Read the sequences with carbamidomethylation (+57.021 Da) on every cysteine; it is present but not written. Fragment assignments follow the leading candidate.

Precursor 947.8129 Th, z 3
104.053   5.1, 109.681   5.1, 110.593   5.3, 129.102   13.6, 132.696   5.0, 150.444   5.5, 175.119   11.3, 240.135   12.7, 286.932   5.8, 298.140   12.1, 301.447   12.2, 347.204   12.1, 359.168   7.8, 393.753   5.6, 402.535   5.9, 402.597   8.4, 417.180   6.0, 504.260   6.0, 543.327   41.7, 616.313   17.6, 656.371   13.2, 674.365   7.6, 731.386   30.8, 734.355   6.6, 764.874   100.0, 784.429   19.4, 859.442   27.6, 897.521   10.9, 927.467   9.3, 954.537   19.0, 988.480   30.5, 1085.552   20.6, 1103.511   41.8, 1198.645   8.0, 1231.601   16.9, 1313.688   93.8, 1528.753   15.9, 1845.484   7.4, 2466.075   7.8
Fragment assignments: y1 +R at 175.119, y3 +TA at 347.204, y5 +PV at 543.327, y6 +M at 674.365, y7 +G at 731.386, y8 +Q at 859.442, y9 +E at 988.480, y10 +D at 1103.511, y11 +K at 1231.601, y11++ at 616.313, y14 +PAE at 1528.753, y14++ at 764.874, b3 +SRD at 359.168, b6 +LAI at 656.371, b7 +Q at 784.429, b8 +L at 897.521, b9 +G at 954.537, b11 +ML at 1198.645, b12 +D at 1313.688, b17++ at 927.467, int(PAE) at 298.140, int(GMLD) at 417.180, imm M at 104.053
Best candidate: SRDLAIQLGMLDPAEKDEQGMPVTAR 0.99
PTMs: none; Formula: C119H201N35O41S2; Calculated monoisotopic mass: 2840.4161 Da; Cleavages seen: 16 of 25; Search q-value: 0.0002; Order not shown by the fragments: S1-D3, L4-I6, M10-L11, P13-E15, P22-V23, T24-A25

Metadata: The sample derives from Sus scrofa domesticus. The protein sample was treated with trypsin for digestion. Instrument: Q Exactive HF; fragmentation: HCD.